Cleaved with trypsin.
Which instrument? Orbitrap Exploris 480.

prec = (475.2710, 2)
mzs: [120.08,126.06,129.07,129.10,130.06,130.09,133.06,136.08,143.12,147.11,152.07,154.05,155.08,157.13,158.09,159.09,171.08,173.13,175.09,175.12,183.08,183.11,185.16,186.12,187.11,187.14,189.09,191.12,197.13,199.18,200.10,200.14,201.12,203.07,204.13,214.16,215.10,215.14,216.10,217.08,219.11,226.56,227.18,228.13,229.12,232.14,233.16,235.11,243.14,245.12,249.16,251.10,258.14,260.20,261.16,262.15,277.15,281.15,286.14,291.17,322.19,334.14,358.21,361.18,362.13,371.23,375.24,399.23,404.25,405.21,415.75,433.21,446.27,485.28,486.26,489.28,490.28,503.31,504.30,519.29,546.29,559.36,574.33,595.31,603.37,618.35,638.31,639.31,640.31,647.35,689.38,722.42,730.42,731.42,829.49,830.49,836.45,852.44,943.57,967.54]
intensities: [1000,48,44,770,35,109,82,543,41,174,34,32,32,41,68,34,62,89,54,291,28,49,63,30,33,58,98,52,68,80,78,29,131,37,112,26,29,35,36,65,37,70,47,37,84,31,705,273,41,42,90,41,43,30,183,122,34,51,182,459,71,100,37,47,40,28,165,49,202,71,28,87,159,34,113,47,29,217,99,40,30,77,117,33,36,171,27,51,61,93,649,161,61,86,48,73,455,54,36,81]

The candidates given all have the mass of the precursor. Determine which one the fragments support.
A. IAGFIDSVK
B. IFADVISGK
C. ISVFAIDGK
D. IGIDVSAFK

B
Number of matched b and y ions: 2 for A, 9 for B, 4 for C and 3 for D.

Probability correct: 0.99
Fragment annotation:
120.08,immonium F
129.10,y1-H2O
130.09,y1-NH3
147.11,y1
186.12,y2-H2O
187.11,y2-NH3
204.13,y2
233.16,a2
258.14,internal ISG
261.16,b2
286.14,internal ADV
291.17,y3
334.14,internal FAD
399.23,internal ADVI
404.25,y4
433.21,internal FADV
546.29,b5
618.35,y6
689.38,y7
836.45,y8